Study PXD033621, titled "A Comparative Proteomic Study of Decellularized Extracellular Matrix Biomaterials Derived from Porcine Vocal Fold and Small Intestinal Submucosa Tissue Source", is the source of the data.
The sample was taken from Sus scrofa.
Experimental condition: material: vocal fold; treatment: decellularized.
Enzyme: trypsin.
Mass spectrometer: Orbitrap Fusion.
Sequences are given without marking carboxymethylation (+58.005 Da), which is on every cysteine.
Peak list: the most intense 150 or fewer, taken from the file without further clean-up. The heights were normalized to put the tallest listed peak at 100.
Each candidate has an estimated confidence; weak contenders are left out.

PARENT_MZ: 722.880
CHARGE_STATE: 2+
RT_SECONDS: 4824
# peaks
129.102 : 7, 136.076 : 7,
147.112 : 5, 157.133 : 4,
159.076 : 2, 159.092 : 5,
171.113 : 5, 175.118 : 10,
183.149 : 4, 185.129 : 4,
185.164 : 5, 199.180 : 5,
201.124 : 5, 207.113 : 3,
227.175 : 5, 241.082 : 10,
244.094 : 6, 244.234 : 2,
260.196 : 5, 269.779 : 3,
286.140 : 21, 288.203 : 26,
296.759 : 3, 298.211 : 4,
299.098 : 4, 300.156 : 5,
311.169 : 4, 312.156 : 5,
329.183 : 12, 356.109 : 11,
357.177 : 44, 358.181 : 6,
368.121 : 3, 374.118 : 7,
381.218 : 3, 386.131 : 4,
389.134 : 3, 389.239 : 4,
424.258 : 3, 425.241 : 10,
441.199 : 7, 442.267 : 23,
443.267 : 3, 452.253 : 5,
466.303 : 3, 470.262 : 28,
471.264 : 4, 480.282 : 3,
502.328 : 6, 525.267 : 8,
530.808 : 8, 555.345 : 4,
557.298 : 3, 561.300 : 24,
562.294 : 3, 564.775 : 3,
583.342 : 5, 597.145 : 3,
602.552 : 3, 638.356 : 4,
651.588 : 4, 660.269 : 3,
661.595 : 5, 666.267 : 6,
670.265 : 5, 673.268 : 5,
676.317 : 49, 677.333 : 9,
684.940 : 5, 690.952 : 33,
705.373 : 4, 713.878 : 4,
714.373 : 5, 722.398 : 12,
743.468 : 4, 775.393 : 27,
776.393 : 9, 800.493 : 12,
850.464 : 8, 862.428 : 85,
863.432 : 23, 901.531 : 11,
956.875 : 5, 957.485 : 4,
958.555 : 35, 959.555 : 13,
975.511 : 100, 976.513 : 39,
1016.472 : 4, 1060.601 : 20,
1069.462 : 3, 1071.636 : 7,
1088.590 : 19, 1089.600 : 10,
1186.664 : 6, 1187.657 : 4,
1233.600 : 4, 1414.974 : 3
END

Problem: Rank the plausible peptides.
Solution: EEDIGTGAGLLEIK
Match confidence: 99%
Runners-up: -

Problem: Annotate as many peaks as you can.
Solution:
- y10, 958.56
- y9-H2O++, 442.27
- y10 M+1, 959.56
- y8, 800.49
- b3-H2O, 356.11
- y9, 901.53
- b2-H2O, 241.08
- y11, 1071.64
- y1-H2O, 129.10
- b3, 374.12
- y12, 1186.66
- precursor-H2O++ M+1, 714.37
- y1, 147.11
- y2, 260.20
- y12 M+1, 1187.66
- precursor-H2O++, 713.88
- y3, 389.24
- y7, 743.47

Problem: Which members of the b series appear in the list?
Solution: b3.

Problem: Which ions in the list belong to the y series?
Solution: y1, y2, y3, y7, y8, y9, y10, y11 and y12.

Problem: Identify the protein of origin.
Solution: T-complex protein 1 subunit gamma (A0A480WDC3), residues 340 to 353 (other genes whose proteins hold it: 2).

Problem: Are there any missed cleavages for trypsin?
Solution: Count: 0.